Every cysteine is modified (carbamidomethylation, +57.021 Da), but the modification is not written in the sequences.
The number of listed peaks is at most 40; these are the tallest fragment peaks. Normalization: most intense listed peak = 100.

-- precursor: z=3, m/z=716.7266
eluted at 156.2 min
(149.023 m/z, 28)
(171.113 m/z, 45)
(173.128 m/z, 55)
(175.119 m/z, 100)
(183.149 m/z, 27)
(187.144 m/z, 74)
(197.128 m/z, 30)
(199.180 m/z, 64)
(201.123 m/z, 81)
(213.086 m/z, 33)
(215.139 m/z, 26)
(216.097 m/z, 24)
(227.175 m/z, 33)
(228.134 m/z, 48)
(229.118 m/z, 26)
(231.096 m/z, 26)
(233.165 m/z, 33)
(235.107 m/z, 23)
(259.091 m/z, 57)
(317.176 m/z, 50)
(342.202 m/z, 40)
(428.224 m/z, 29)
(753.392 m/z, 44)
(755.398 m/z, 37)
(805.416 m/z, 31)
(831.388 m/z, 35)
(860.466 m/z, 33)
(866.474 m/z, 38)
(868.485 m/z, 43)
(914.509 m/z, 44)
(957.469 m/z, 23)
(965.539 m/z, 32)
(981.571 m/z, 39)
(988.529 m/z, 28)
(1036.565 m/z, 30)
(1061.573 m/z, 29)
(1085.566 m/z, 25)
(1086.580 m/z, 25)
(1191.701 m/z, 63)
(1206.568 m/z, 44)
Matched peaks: 171.11 b2 | 228.13 b3 | 342.20 internal LID | 428.22 y4 | 755.40 y7 | 868.49 y8 | 957.47 b10 | 981.57 y9 | 1191.70 y11
Peptide candidates: {"GIGISADQTNPLLIDVLHGSK": "probable, 90%"}
Modified residues: none | Chemical formula: C94H158N26O31 | Calculated monoisotopic mass: 2147.1586 Da | Precursor mass error: -0.3 ppm | Share of listed intensity explained: 23% | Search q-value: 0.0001 | Protein: Dolichyl-diphosphooligosaccharide--protein glycosyltransferase 48 kDa subunit (G4V7R9) | Position in protein: 176-196 | Species: Schistosoma mansoni | Neutral mass: 2147.158 Da | Order not fixed by the main ion series: G1-I2, I4-N10, P11-L12, D15-L17, H18-K21

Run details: The sample analysed here came from Schistosoma mansoni. Experimental condition: material: male head; time: adult, 45 days after mouse infection; sex: male. Digestion: trypsin.